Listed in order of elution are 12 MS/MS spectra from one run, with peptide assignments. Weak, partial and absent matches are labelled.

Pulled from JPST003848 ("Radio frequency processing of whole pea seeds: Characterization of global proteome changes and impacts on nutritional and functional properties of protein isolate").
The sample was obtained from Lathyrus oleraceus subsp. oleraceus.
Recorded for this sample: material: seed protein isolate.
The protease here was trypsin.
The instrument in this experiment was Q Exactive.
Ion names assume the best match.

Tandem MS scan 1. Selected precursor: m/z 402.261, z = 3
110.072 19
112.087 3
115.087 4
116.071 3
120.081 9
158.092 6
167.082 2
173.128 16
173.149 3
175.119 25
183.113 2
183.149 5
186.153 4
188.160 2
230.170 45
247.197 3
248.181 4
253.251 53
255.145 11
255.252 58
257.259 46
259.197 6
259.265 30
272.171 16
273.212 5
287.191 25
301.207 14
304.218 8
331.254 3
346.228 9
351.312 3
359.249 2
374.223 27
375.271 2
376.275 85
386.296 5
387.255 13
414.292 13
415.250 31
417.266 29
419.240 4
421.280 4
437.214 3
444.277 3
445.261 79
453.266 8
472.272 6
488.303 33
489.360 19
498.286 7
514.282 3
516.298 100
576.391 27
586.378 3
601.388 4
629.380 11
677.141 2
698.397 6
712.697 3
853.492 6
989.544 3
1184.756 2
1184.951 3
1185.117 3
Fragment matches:
230.17	intact tag
259.20	a(1)
287.19	b(1)
346.23	a(2)
359.25	y(1)-NH3
374.22	b(2)
376.28	y(1)
417.27	a(3)
445.26	b(3)
488.30	a(4)
489.36	y(2)
498.29	b(4)-H2O
516.30	b(4)
576.39	y(3)
601.39	a(5)
629.38	b(5)
698.40	b(6)-H2O
Rank 1: (tmt)-GSAALSIK(tmt)
Conf.: 0.99

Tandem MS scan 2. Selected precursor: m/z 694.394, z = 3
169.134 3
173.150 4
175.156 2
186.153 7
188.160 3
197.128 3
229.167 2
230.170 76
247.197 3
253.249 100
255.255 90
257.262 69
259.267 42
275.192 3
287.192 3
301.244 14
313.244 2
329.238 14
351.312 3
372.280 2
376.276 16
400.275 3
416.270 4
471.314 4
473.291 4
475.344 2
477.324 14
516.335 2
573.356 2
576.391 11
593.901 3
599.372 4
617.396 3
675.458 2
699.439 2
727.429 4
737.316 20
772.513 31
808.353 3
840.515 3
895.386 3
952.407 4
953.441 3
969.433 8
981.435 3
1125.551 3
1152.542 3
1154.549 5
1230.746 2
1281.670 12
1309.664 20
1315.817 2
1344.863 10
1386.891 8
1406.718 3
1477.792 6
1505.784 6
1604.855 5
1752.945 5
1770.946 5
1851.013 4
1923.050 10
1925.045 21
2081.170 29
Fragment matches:
230.17	intact tag
301.24	a(1)
329.24	b(1)
376.28	y(1)
416.27	b(2)
473.29	b(3)
477.32	y(2)
573.36	internal-ASGK[+229.1629]
576.39	y(3)
593.90	y(7)^2
599.37	internal-SGK[+229.1629]P
675.46	y(4)
737.32	b(5)
772.51	y(5)
808.35	b(6)
895.39	b(7)
952.41	b(8)
1281.67	a(9)
1309.66	b(9)
1344.86	y(9)
1406.72	b(10)
1477.79	a(11)
1505.78	b(11)
1604.86	b(12)
1752.95	y(13)
2081.17	precursor
Rank 1: [+229.1629]-VSGC[+45.9877]DASGK[+229.1629]PVVTK[+229.1629]
Conf.: 0.90

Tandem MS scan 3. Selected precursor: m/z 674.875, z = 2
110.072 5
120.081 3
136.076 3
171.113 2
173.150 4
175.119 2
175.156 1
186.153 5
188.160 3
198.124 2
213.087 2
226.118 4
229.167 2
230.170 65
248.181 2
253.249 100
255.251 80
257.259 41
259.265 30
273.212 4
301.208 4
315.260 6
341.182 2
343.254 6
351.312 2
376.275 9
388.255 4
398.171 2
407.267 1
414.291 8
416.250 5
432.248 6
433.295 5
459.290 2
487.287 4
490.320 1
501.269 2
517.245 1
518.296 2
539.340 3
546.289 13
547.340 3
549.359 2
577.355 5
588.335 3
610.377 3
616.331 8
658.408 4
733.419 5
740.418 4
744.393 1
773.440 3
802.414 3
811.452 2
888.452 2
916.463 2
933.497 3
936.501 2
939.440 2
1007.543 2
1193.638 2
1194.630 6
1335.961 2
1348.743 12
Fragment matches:
230.17	intact tag
376.28	y(1)
388.26	a(1)
416.25	b(1)
433.30	y(2)
459.29	a(2)
487.29	b(2)
547.34	y(3)
588.34	a(3)
616.33	b(3)
733.42	y(4)
802.41	b(4)
933.50	y(6)
1348.74	precursor
Rank 1: (tmt)-WAEWNGK(tmt)
Conf.: 0.90

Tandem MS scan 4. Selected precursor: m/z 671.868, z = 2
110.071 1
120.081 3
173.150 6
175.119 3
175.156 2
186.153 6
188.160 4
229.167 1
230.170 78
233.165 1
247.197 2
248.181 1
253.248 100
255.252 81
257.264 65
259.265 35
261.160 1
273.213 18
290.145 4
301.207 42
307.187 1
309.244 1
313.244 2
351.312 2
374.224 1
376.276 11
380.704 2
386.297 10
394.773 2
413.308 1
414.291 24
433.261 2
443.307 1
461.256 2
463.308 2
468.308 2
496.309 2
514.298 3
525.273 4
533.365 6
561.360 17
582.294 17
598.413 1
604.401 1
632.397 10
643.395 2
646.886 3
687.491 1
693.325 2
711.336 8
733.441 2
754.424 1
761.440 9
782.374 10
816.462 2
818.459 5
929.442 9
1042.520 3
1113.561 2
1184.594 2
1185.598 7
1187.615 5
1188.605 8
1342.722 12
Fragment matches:
120.08	imm(F)
230.17	intact tag
273.21	a(1)
301.21	b(1)
376.28	y(1)
386.30	a(2)
414.29	b(2)
525.27	y(2)
533.37	a(3)
561.36	b(3)
582.29	y(3)
604.40	a(4)
632.40	b(4)
693.33	y(4)-H2O
711.34	y(4)
733.44	a(5)
761.44	b(5)
782.37	y(5)
818.46	b(6)
929.44	y(6)
1042.52	y(7)
1342.72	precursor
Rank 1: [+229.1629]-AIFAEGC[+45.9877]K[+229.1629]
Conf.: 0.90

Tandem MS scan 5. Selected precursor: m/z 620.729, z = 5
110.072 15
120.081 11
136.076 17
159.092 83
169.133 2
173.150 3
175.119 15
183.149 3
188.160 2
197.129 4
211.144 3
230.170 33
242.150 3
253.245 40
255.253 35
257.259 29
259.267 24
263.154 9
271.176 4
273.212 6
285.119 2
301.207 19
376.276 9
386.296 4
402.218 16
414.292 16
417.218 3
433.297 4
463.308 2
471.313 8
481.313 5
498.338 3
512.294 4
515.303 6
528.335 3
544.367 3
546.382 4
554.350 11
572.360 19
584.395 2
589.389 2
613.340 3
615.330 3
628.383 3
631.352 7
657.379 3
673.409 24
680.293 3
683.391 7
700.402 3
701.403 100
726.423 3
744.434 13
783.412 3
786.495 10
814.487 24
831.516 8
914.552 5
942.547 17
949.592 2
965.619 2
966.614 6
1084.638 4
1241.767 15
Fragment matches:
110.07	imm(H)
136.08	imm(Y)
175.12	y(1)
230.17	intact tag
402.22	b(2)
512.29	y(4)
515.30	b(3)
628.38	b(4)
783.41	y(7)
Rank 1: (tmt)-GDLLSASYYHAINPLSNTAVGVDISHR
Conf.: 0.60
Other candidates: anything else, probability 0.40

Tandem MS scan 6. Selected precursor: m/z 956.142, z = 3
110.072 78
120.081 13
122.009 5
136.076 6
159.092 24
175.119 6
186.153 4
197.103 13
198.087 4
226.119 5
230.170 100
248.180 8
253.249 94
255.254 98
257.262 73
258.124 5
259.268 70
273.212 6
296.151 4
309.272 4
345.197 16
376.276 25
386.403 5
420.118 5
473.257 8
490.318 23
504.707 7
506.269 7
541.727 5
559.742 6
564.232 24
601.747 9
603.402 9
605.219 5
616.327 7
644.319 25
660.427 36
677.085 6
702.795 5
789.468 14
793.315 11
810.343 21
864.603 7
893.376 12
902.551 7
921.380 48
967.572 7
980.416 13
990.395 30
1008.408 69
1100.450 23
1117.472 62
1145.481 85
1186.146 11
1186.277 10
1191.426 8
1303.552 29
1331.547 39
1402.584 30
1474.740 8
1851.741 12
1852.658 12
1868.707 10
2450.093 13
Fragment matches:
110.07	imm(H)
120.08	imm(F)
159.09	imm(W)
230.17	intact tag
258.12	internal-WA
345.20	b(1)
376.28	y(1)
473.26	b(2)
490.32	y(2)
564.23	b(8)-H2O^2
603.40	y(3)
616.33	a(4)
644.32	b(4)
660.43	y(4)
789.47	y(5)
793.32	b(5)
893.38	a(6)
902.55	y(6)
921.38	b(6)
980.42	a(7)
990.40	b(7)-H2O
1008.41	b(7)
1303.55	a(9)
1331.55	b(9)
1402.58	b(10)
Rank 1: [+229.1629]-DQGNC[+45.9877]QSHWAFSVAGTIEGLNK[+229.1629]
Conf.: 0.90

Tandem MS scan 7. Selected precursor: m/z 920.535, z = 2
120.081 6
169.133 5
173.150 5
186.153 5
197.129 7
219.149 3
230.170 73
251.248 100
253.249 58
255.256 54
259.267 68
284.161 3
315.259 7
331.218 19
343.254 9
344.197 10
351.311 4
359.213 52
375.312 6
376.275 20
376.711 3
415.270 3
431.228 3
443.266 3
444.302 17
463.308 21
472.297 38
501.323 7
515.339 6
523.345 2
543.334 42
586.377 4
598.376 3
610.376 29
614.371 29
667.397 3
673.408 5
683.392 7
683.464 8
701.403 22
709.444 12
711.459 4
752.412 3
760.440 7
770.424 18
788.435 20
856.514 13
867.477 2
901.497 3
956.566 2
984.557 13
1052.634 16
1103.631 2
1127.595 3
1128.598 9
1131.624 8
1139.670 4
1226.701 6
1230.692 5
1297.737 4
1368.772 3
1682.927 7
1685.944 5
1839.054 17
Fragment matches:
120.08	imm(F)
169.13	internal-PV-CO
197.13	internal-PV
230.17	intact tag
284.16	internal-SPV
331.22	a(1)
344.20	internal-PVF
359.21	b(1)
376.28	y(1)
431.23	internal-SPVF
443.27	internal-PVFV
444.30	a(2)
463.31	y(2)
472.30	b(2)
515.34	a(3)
543.33	b(3)
586.38	a(4)
610.38	y(3)
614.37	b(4)
673.41	a(5)
683.39	b(5)-H2O
701.40	b(5)
709.44	y(4)
760.44	a(6)
770.42	b(6)-H2O
788.44	b(6)
856.51	y(5)
867.48	b(7)-H2O
956.57	a(8)
984.56	b(8)
1052.63	y(7)
1103.63	a(9)
1131.62	b(9)
1139.67	y(8)
1226.70	y(9)
1230.69	b(10)
1297.74	y(10)
1368.77	y(11)
Rank 1: (tmt)-ELAASSPVFVFSK(tmt)
Conf.: 0.99
Further peaks fit a co-eluting peptide: (tmt)-LTGPIPESFGSFK(tmt) (2+, m/z 919.53): b(3) 501.32, y(2) 523.35, b(4) 598.38, y(4) 667.40, b(5) 711.46, y(6) 901.50, y(8) 1127.60

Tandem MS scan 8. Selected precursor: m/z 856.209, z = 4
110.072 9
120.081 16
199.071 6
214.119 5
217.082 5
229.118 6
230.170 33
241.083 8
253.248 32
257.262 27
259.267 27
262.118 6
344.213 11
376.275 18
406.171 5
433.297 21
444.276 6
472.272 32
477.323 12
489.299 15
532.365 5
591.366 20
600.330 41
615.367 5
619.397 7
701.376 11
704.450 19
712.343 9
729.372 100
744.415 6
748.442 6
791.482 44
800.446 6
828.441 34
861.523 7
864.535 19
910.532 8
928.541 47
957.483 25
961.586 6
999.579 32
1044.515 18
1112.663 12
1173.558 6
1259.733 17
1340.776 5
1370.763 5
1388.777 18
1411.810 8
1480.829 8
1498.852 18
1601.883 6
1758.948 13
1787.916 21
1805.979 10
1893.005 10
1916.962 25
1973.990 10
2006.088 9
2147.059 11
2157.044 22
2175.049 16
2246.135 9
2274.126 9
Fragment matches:
230.17	intact tag
376.28	y(1)
433.30	y(2)
532.37	y(3)
619.40	y(4)
748.44	y(5)
861.52	y(6)
864.54	b(4)
961.59	b(5)
1340.78	b(9)
1411.81	b(10)
1480.83	b(11)-H2O
1498.85	b(11)
1758.95	b(13)
Rank 1: [+229.1629]-K[+229.1629]GGYPPPQGASPYPGLEC[+45.9877]SGIIESVGK[+229.1629]
Conf.: 0.90
Further peaks fit a co-eluting peptide: (tmt)-GGQQEVESEEQK(tmt)EGNSVLSGFNVEFLAHSLNTK(tmt) (5+, m/z 856.65): b(2) 344.21, b(3) 472.27, y(2) 477.32, y(3) 591.37, b(4) 600.33, y(4) 704.45, b(5) 729.37, y(5) 791.48, b(6) 828.44, y(6) 928.54, b(7) 957.48, y(7) 999.58, b(8) 1044.52, y(8) 1112.66, b(9) 1173.56, y(9) 1259.73, y(10) 1388.78, y(12) 1601.88, b(12) 1787.92, y(14) 1805.98, y(15) 1893.01, b(13) 1916.96, b(14) 1973.99, y(16) 2006.09, b(16) 2175.05, b(17) 2274.13

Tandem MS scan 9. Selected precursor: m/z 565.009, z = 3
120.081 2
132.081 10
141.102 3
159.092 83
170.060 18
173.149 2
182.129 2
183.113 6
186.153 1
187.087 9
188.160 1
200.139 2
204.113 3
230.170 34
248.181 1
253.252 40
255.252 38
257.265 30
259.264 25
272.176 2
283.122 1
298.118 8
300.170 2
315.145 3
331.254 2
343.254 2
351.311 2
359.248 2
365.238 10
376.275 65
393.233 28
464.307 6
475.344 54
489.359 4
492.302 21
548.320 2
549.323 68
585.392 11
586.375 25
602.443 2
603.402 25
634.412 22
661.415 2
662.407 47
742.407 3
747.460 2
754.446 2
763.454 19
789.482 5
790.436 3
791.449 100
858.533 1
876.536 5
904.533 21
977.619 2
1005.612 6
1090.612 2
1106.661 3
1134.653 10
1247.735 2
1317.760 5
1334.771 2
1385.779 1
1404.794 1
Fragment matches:
159.09	imm(W)
230.17	intact tag
272.18	internal-LW-CO
300.17	internal-LW
315.15	internal-WQ
359.25	y(1)-NH3
365.24	a(1)
376.28	y(1)
393.23	b(1)
464.31	a(2)
475.34	y(2)
492.30	b(2)
549.32	b(3)
585.39	y(3)-H2O
586.38	y(3)-NH3
603.40	y(3)
634.41	a(4)
662.41	b(4)
763.45	a(5)
789.48	y(4)
791.45	b(5)
876.54	a(6)
904.53	b(6)
1090.61	b(7)
Rank 1: (tmt)-YVGIELWQVK(tmt)
Conf.: 0.99
Further peaks fit a co-eluting peptide: (tmt)-K(tmt)FAAEEISSMVLIK(tmt) (4+, m/z 564.09): y(2) 489.36, y(3) 602.44, b(5) 1005.61, b(6) 1134.65, b(7) 1247.74, b(8) 1334.77

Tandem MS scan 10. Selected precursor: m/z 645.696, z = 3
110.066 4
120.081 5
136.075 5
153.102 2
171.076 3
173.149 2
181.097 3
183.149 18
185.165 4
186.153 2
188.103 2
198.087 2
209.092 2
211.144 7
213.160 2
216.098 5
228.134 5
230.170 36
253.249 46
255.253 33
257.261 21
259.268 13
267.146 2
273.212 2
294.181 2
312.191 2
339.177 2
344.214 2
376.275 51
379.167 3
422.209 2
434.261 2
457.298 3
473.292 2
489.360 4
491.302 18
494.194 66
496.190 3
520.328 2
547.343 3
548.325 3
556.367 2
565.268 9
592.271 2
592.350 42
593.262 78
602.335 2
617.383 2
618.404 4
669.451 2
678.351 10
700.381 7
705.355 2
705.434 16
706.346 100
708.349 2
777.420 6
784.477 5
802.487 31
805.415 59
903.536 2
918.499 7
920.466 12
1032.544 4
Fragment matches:
183.15	internal-PL-CO
185.17	internal-VI-CO
188.10	internal-NT-CO
198.09	internal-NT-H2O
211.14	internal-PL
213.16	internal-VI
216.10	internal-NT
228.13	internal-IN
230.17	intact tag
294.18	internal-TPL-H2O
312.19	internal-TPL
344.21	y(4)-H2O^2
376.28	y(1)
379.17	b(1)
473.29	y(2)-H2O
491.30	y(2)
494.19	b(2)
565.27	a(3)
592.35	y(3)
593.26	b(3)
678.35	a(4)
705.43	y(4)
706.35	b(4)
777.42	a(5)
784.48	y(5)-H2O
802.49	y(5)
805.42	b(5)
903.54	y(6)
918.50	b(6)
1032.54	b(7)
Rank 1: [+229.1629]-C[+45.9877]DVIVINTPLTDK[+229.1629]
Conf.: 0.90

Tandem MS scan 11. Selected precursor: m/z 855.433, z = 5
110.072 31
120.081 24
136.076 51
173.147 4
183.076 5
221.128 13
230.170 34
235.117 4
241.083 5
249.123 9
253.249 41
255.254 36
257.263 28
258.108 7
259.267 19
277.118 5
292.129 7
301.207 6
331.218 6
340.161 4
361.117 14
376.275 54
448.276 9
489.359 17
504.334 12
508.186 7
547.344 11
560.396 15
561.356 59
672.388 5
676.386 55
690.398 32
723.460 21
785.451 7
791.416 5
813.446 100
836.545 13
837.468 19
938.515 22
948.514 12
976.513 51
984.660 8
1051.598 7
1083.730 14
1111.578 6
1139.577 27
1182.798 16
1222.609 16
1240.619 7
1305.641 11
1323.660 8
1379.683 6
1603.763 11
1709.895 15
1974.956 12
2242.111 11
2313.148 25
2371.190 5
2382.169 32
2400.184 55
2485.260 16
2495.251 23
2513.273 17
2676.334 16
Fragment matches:
110.07	imm(H)
120.08	imm(F)
136.08	imm(Y)
221.13	internal-TF-CO
230.17	intact tag
249.12	internal-TF
258.11	internal-QE
277.12	internal-FE
292.13	internal-YQ
301.21	b(1)
376.28	y(1)
448.28	b(2)
504.33	y(2)
547.34	b(3)
561.36	y(3)
672.39	y(4)-H2O
676.39	b(4)
690.40	y(4)
785.45	a(5)
813.45	b(5)
837.47	y(5)
938.52	y(6)
948.51	a(6)
976.51	b(6)
1051.60	y(7)
1111.58	a(7)
1139.58	b(7)
1222.61	b(8)-H2O
1240.62	b(8)
1323.66	b(9)-H2O
1603.76	b(11)
1974.96	b(14)
2242.11	b(17)
2313.15	b(18)
2382.17	b(19)-H2O
2400.18	b(19)
2485.26	a(20)
2495.25	b(20)-H2O
2513.27	b(20)
2676.33	b(21)
Rank 1: (tmt)-AFVEHYYTTFDTNRPGLASLYQEASMLTFEGQK(tmt)
Conf.: 0.99

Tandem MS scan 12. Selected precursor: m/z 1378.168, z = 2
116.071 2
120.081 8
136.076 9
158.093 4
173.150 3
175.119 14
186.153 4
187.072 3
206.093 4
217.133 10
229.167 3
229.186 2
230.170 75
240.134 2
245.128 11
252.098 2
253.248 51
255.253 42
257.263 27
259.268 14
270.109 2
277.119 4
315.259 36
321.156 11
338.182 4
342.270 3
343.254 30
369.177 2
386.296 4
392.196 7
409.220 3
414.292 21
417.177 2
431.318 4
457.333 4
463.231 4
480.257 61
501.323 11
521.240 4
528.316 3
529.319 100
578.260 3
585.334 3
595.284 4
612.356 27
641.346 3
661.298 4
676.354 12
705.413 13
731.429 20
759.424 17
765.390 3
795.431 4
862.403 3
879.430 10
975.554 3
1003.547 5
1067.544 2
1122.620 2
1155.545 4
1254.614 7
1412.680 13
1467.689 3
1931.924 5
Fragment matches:
120.08	imm(F)
136.08	imm(Y)
158.09	y(1)-NH3
175.12	y(1)
187.07	internal-AD
217.13	internal-FP-CO
230.17	intact tag
245.13	internal-FP
277.12	internal-FE
315.26	a(1)
321.16	y(2)-NH3
338.18	y(2)
343.25	b(1)
386.30	a(2)
392.20	y(3)-NH3
409.22	y(3)
414.29	b(2)
463.23	y(4)-NH3
480.26	y(4)
501.32	a(3)
521.24	internal-PFFE
529.32	b(3)
578.26	y(5)-NH3
595.28	y(5)
612.36	b(4)-CH4SO
676.35	b(4)
759.42	b(5)-CH4SO
765.39	y(7)
862.40	y(8)-NH3
879.43	y(8)
1003.55	b(7)-CH4SO
1067.54	b(7)
1155.55	y(10)
1254.61	y(11)
1412.68	y(13)
Rank 1: (tmt)-IADM(ox)FPFFEGTVFENGIDAAYR
Conf.: 0.99